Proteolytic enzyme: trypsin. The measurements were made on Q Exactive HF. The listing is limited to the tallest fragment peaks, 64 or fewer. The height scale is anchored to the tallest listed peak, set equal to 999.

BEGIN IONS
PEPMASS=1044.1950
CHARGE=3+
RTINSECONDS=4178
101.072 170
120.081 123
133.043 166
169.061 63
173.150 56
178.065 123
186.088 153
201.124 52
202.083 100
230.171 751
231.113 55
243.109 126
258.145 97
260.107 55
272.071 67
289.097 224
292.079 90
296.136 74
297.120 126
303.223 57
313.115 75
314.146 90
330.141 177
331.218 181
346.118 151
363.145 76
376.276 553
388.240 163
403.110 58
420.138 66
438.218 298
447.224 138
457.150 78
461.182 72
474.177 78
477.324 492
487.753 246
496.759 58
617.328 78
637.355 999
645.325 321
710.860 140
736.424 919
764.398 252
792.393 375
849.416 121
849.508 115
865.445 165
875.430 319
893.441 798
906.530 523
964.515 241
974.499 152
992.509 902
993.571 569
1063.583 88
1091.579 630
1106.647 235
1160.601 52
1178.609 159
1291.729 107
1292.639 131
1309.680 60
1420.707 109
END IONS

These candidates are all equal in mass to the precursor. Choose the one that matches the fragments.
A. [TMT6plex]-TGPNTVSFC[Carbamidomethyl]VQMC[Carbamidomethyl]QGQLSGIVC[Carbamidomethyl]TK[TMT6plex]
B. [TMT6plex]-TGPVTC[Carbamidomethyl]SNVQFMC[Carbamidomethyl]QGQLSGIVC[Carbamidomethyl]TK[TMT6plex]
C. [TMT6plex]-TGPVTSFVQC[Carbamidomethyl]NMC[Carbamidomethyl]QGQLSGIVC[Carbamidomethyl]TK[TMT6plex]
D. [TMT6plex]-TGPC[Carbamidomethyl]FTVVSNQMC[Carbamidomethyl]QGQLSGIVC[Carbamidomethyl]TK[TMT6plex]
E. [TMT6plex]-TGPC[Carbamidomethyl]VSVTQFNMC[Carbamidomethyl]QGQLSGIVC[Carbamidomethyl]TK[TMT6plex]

Answer: D, [TMT6plex]-TGPC[Carbamidomethyl]FTVVSNQMC[Carbamidomethyl]QGQLSGIVC[Carbamidomethyl]TK[TMT6plex]. Matched b and y ions per candidate: 13 for A, 12 for B, 12 for C, 18 for D and 13 for E.

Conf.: confident, 99%
Ion assignments: 376.276 y1 +K[TMT6plex], 477.324 y2 +T, 637.355 y3 +C[Carbamidomethyl], 736.424 y4 +V, 849.508 y5 +I, 906.530 y6 +G, 993.571 y7 +S, 1106.647 y8 +L, 1291.729 y10 +GQ, 331.218 b1 +[TMT6plex]-T, 388.240 b2 +G, 645.325 b4 +PC[Carbamidomethyl], 792.393 b5 +F, 893.441 b6 +T, 992.509 b7 +V, 1091.579 b8 +V, 1178.609 b9 +S, 1420.707 b11 +NQ, 875.430 b6-H2O, 974.499 b7-H2O, 1160.601 b9-H2O, 303.223 a1, 617.328 a4, 764.398 a5, 865.445 a6, 964.515 a7, 1063.583 a8, 186.088 QG internal, 201.124 TV internal, 202.083 SN internal, 243.109 NQ internal, 258.145 LSG internal, 260.107 QM internal, 289.097 C[Carbamidomethyl]Q internal, 292.079 MC[Carbamidomethyl] internal, 314.146 QGQ internal, 330.141 SNQ internal, 346.118 C[Carbamidomethyl]QG internal, 420.138 QMC[Carbamidomethyl] internal, 461.182 SNQM internal, 474.177 C[Carbamidomethyl]QGQ internal, 101.072 imm Q, 120.081 imm F, 133.043 imm C(cam), 230.171 cleaved tag